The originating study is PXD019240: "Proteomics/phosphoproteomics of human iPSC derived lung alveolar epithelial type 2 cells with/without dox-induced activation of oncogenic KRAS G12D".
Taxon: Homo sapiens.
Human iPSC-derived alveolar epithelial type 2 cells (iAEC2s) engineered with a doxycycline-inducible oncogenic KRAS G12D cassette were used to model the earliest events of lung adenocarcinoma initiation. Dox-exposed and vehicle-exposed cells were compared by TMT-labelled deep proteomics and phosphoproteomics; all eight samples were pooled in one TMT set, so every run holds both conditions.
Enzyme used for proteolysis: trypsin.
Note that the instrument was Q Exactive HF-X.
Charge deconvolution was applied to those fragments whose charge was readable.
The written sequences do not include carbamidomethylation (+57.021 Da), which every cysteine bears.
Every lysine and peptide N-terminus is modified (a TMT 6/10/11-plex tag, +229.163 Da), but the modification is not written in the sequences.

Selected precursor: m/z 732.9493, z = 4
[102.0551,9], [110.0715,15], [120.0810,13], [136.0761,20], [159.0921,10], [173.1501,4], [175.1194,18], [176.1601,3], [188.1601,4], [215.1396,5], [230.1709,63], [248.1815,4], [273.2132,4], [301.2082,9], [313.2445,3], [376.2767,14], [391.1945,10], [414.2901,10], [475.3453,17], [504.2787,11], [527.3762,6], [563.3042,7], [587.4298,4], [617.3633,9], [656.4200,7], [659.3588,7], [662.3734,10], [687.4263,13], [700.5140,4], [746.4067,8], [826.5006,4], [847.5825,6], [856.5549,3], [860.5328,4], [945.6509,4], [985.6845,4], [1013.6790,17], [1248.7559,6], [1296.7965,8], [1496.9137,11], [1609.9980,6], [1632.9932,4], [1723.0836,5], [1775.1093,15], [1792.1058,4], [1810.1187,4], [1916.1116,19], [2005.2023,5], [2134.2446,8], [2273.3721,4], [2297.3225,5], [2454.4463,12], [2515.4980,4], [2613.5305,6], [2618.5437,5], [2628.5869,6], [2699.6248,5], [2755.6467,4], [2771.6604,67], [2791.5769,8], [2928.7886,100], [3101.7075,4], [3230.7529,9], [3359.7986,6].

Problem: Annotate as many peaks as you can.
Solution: {"y1 +K": 376.2767, "y2 +V": 475.3453, "y4 +PD": 687.4263, "y12": 1632.9932, "y15 +PGE": 1916.1116, "y16 +K": 2273.3721, "y18 +LE": 2515.4980, "y19 +L": 2628.5869, "b1 +A": 301.2082, "b2 +L": 414.2901, "b3 +L": 527.3762, "b4 +E": 656.4200, "b5 +K": 1013.6790, "b8 +PGE": 1296.7965, "b10 +LS": 1496.9137, "b11 +L": 1609.9980, "b12 +L": 1723.0836, "b13 +S": 1810.1187, "b18": 2454.4463, "y5-NH3": 826.5006, "b13-H2O": 1792.1058, "a1": 273.2132, "a5": 985.6845, "prec": 2928.7886, "Imm-E": 102.0551, "Imm-Y": 136.0761, "whole tag": 230.1709}

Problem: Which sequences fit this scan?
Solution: ALLEKPGELSLLSYIRPDVK [near certain, 99%]

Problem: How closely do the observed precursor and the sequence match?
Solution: The computed m/z is 732.9490; the error is therefore +0.4 ppm.